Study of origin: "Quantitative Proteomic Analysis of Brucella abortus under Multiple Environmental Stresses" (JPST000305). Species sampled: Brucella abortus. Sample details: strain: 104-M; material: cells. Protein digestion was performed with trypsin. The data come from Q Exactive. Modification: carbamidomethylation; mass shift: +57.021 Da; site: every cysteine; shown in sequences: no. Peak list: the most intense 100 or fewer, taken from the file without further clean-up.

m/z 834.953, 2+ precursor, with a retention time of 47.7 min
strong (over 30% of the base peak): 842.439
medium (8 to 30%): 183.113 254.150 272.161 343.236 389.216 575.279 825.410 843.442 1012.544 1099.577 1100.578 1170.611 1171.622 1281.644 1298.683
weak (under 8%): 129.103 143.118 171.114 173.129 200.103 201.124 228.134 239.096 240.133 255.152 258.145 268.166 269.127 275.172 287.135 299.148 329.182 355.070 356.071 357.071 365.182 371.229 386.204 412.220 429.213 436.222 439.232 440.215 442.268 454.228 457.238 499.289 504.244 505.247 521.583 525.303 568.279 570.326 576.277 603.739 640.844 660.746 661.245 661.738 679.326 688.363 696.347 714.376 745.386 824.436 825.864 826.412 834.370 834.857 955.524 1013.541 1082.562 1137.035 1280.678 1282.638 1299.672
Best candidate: ISAVQASGLPGLADNQK
Confidence: almost certain
PTMs: none | Elemental formula: C71H121N21O25 | Calculated monoisotopic mass: 1667.8842 Da | Intensity explained: 84% | Cleavages seen: 14 of 16 | Protein: Cold-shock family protein (BruAb1_1506, Q57C00) | Protein's organism: Brucella abortus | Neutral mass: 1667.891 Da | Specificity: one end was not made by the enzyme | Residues the ladder does not order: I1-S2, Q16-K17
Fragment assignments: 275.17 is y_2, 389.22 is y_3, 504.24 is y_4, 575.28 is y_5, 688.36 is y_6, 745.39 is y_7, 842.44 is y_8, 955.52 is y_9, 1012.54 is y_10, 1099.58 is y_11, 1170.61 is y_12, 1298.68 is y_13, 201.12 is b_2, 272.16 is b_3, 371.23 is b_4, 499.29 is b_5, 570.33 is b_6, 714.38 is b_8, 1280.68 is b_14, 129.10 is y_1-H2O, 258.15 is y_2-NH3, 825.41 is y_8-NH3, 1281.64 is y_13-NH3, 183.11 is b_2-H2O, 254.15 is b_3-H2O, 173.13 is a_2, 343.24 is a_4, 143.12 is int AV-CO, 171.11 is int AV, 200.10 is int QA, 228.13 is int VQ, 268.17 is int GLP, 269.13 is int QAS-H2O, 287.14 is int QAS, 329.18 is int ASGL, 386.20 is int SAVQ, 454.23 is int PGLAD, 255.15 is b_3-H2O iso1, 505.25 is y_4 iso1, 576.28 is y_5 iso1, 826.41 is y_8-NH3 iso1, 843.44 is y_8 iso1, 1013.54 is y_10 iso1, 1100.58 is y_11 iso1, 1171.62 is y_12 iso1, 1282.64 is y_13-NH3 iso1